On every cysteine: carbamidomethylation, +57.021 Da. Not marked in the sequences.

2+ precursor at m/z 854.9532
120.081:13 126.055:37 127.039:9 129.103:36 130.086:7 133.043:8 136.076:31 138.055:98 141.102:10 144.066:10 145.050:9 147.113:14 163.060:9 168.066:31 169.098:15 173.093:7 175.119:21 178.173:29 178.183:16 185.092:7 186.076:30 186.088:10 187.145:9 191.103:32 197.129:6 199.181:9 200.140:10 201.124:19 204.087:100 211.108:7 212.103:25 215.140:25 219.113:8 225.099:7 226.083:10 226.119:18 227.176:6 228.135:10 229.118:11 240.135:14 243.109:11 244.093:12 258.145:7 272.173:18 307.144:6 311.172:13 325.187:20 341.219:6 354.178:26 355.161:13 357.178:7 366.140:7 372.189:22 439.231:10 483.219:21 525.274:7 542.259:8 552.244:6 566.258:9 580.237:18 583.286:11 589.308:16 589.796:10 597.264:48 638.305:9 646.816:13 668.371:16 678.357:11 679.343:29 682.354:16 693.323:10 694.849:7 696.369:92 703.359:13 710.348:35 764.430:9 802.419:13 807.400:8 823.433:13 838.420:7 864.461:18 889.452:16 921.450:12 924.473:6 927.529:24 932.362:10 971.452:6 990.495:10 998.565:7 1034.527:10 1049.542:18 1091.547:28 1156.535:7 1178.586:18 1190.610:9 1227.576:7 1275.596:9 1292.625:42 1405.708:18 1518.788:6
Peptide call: KENPNLPAGQENIITA [99%]
Precursor mass error: +7.4 ppm
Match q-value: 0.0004
Precursor neutral mass: 1707.892 Da
Interpreted peaks:
y2-H2O	173.093
y2	191.103
int. PAG	226.119
b2-H2O	240.135
b2	258.145
int. PNL	325.187
int. NII	341.219
b3-H2O	354.178
b3-NH3	355.161
int. ENI	357.178
b3	372.189
int. NPNL	439.231
int. PAGQE	483.219
b10(2+)	525.274
b5-NH3	566.258
b5	583.286
b11(2+)	589.796
int. PAGQEN	597.264
b12-NH3(2+)	638.305
b12(2+)	646.816
a6	668.371
b6-H2O	678.357
b6-NH3	679.343
b13-NH3(2+)	694.849
b6	696.369
b13(2+)	703.359
b8	864.461
b10	1049.542
b11	1178.586
b12-NH3	1275.596
b12	1292.625
b13	1405.708
b14	1518.788

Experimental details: Digestion of the proteins employed trypsin. Tandem mass spectra were obtained on Orbitrap Fusion Lumos by means of HCD fragmentation.